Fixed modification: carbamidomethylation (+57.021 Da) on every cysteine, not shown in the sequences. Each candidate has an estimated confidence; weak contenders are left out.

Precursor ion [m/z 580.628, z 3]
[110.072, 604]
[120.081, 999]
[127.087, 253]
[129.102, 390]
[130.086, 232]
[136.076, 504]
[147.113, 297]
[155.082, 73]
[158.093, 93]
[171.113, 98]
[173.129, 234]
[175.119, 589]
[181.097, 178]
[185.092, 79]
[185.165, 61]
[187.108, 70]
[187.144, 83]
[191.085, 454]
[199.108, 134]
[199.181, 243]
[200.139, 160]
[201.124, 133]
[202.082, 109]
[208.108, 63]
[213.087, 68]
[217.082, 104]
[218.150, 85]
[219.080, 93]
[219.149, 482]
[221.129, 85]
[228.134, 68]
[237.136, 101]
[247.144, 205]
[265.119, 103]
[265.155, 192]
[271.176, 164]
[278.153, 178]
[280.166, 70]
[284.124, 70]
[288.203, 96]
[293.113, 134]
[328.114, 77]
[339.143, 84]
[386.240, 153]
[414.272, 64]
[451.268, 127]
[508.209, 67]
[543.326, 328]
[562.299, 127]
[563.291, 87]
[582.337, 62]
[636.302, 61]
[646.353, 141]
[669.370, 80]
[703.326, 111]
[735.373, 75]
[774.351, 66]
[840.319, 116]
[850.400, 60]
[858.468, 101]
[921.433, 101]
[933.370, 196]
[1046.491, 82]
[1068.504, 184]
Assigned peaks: 147.113 y1 +K, 278.153 y2 +M, 508.209 y4 +DD, 636.302 y5 +K, 735.373 y6 +V, 850.400 y7 +D, 921.433 y8 +A, 1068.504 y9 +F, 247.144 b2 +FV, 129.102 y1-H2O, 130.086 y1-NH3, 219.149 a2, 120.081 imm. F
Peptide call: FVQPTVFADVKDDMK
Chance of being right: 99%
Theoretical neutral mass: 1738.8600 Da
Bonds covered: 9 of 14
Measured neutral mass: 1738.862 Da
Cleavage: one end was not made by the enzyme
Residues whose order the peaks leave open: F1-V2, Q3-V6

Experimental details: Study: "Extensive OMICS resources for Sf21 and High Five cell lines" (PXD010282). Species listed for the study: Spodoptera frugiperda and Trichoplusia ni. The sample: strain: Sf21; material: cells; extract: tryptic peptides, high pH reversed-phase prefractionated; method: MaxQuant Andromeda peak list, HCD FTMS. Proteolysis: trypsin. Multiply charged fragments may be listed at their singly charged m/z, since the data were charge-deconvoluted.